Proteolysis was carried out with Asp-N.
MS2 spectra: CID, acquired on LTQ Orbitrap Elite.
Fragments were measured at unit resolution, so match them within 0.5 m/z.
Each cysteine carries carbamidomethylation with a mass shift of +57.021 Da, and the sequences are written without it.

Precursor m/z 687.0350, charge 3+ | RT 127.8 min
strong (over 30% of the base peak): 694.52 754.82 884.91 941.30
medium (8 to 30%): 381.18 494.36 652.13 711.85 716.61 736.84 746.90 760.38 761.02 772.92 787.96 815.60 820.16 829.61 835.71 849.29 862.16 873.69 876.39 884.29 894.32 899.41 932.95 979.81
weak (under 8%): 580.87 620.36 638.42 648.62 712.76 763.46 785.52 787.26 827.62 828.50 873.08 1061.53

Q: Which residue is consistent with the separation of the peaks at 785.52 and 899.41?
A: The match is asparagine (N): gap 113.89, residue mass 114.04.

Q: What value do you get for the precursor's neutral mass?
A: In daltons, 2058.083, from (m/z − 1.00728) × 3.

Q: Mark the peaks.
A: 785.52: y7 | 899.41: y8 | 873.08: y16(2+) | 827.62: b8 | 1061.53: b10 | 580.87: b11(2+) | 694.52: b13(2+) | 849.29: b16(2+) | 884.91: b17(2+) | 941.30: b18(2+)

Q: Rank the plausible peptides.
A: DAQAIKEASFVNIPVIALC
Reliability: 99%

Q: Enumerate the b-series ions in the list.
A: b8, b10, b11, b13, b16, b17 and b18.

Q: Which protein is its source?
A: Small ribosomal subunit protein uS2A (rps001, Q9Y7L8), residues 132 to 150 (other genes whose proteins hold it: 1).

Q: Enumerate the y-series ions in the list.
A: y7, y8 and y16.

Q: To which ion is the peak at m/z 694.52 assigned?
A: m/z 694.52 is assigned as b13(2+), that is, the first 13 residues (DAQAIKEASFVNI), charge 2+.